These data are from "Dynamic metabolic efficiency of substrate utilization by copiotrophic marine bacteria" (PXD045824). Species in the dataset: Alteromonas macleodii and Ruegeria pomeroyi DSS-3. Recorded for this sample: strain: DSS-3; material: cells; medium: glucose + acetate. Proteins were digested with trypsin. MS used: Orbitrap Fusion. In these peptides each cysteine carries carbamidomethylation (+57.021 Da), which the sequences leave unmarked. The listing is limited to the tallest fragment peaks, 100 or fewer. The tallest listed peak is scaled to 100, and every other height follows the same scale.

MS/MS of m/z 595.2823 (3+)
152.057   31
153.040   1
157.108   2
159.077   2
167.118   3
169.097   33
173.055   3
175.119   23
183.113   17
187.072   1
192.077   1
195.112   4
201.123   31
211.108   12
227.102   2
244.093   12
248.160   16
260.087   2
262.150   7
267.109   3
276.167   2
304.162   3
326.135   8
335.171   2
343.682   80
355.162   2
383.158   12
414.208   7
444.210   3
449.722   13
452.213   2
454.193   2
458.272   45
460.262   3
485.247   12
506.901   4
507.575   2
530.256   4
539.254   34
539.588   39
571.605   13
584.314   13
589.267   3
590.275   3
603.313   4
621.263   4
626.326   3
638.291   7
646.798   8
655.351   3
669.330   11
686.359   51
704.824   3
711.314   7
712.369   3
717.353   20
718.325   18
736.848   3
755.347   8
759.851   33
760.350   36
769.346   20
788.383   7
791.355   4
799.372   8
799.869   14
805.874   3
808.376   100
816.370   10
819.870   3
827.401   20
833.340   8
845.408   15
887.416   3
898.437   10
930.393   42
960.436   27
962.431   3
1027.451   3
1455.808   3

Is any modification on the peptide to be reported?
Negative.

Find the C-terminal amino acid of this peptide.
R = arginine.

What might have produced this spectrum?
APPPEQHEPDPERER
Probability correct: 99%
Other possibilities: none

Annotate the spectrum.
175.119 → y1
304.162 → y2
460.262 → y3
686.359 → y5
343.682 → y5²⁺
898.437 → y7
449.722 → y7²⁺
646.798 → y10²⁺
759.851 → y12²⁺
506.901 → y12³⁺
808.376 → y13²⁺
539.254 → y13³⁺
571.605 → y14³⁺
169.097 → b2
157.108 → y1-H2O
669.330 → y5-NH3
335.171 → y5-NH3²⁺
638.291 → y10-NH3²⁺
799.372 → y13-H2O²⁺
799.869 → y13-NH3²⁺
589.267 → b11-H2O²⁺
355.162 → int PEQ
452.213 → int PPEQ
621.263 → int PEQHE
539.588 → y13³⁺ M+1
760.350 → y12²⁺ M+1